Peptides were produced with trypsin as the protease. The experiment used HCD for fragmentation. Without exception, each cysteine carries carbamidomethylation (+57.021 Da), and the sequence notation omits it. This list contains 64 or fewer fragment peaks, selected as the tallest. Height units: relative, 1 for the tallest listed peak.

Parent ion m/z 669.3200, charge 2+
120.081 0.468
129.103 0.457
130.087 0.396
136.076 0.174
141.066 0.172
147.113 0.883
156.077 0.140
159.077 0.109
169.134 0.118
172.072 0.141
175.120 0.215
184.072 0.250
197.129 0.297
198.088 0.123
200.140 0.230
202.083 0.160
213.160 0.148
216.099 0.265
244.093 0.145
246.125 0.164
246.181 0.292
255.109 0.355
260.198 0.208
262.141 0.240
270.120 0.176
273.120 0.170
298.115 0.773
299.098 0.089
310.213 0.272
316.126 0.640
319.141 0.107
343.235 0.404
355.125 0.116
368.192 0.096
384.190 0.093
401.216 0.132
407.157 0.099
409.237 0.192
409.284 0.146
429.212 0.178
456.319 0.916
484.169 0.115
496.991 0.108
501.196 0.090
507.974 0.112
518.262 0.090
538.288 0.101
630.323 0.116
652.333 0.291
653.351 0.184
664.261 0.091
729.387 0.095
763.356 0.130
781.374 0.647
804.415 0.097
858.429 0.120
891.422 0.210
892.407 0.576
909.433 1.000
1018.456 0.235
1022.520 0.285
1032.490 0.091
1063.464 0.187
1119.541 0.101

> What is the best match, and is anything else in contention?
(carb)-GTNIQENEYVK
Probability correct: 99%
Other candidates: none found

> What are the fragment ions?
147.113 [y1 +K] | 246.181 [y2 +V] | 538.288 [y4 +EY] | 652.333 [y5 +N] | 781.374 [y6 +E] | 909.433 [y7 +Q] | 1022.520 [y8 +I] | 202.083 [b2 +(carb)-GT] | 316.126 [b3 +N] | 429.212 [b4 +I] | 129.103 [y1-H2O] | 130.087 [y1-NH3] | 891.422 [y7-H2O] | 892.407 [y7-NH3] | 1119.541 [y9-NH3] | 184.072 [b2-H2O] | 298.115 [b3-H2O] | 299.098 [b3-NH3] | 401.216 [a4] | 198.088 [TN-H2O internal] | 216.099 [TN internal] | 244.093 [EN internal] | 407.157 [NEY internal] | 501.196 [QENE internal] | 136.076 [Imm-Y]

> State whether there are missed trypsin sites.
None.

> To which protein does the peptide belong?
Protein pelota homolog (PELO, Q9BRX2), residues 85 to 95.

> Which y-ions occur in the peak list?
y1, y2, y4, y5, y6, y7 and y8.

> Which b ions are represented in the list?
b2, b3 and b4.